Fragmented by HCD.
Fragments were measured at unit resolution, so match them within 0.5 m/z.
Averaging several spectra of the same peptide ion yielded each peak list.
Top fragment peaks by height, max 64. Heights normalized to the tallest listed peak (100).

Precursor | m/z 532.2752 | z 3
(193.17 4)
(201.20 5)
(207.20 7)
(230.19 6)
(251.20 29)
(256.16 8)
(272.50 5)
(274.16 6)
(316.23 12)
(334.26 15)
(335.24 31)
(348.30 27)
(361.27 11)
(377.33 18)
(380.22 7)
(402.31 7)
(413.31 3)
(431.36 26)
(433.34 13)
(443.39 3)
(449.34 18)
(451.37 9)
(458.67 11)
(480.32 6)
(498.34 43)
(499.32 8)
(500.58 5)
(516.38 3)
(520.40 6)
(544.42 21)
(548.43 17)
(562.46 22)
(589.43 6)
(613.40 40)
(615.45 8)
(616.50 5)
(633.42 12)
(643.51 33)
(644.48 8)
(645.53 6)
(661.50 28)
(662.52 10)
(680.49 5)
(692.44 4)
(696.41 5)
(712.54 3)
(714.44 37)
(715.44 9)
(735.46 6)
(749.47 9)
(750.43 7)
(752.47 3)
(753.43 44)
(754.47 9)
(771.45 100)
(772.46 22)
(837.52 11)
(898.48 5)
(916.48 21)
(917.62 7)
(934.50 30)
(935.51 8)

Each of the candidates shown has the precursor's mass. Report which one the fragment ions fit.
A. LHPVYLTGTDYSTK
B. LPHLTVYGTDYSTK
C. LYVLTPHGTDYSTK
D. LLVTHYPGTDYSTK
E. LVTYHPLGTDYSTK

Answer: B
Compare the matched b and y ions: 7 for A, 10 for B, 5 for C, 6 for D and 5 for E.

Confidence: confident, 99%
Peak annotations: 193.17 (b2-H2O); 230.19 (y2-H2O); 335.24 (y3); 348.30 (b3); 377.33 (y7-H2O^2); 433.34 (a4); 443.39 (b4-H2O); 480.32 (y4-H2O); 498.34 (y4); 499.32 (y4+i); 544.42 (b5-H2O); 562.46 (b5); 613.40 (y5); 643.51 (b6-H2O); 644.48 (b6-H2O+i); 661.50 (b6); 662.52 (b6+i); 696.41 (y6-H2O); 714.44 (y6); 715.44 (y6+i); 771.45 (y7); 772.46 (y7+i); 916.48 (y8-H2O); 917.62 (y8-H2O+i); 934.50 (y8); 935.51 (y8+i)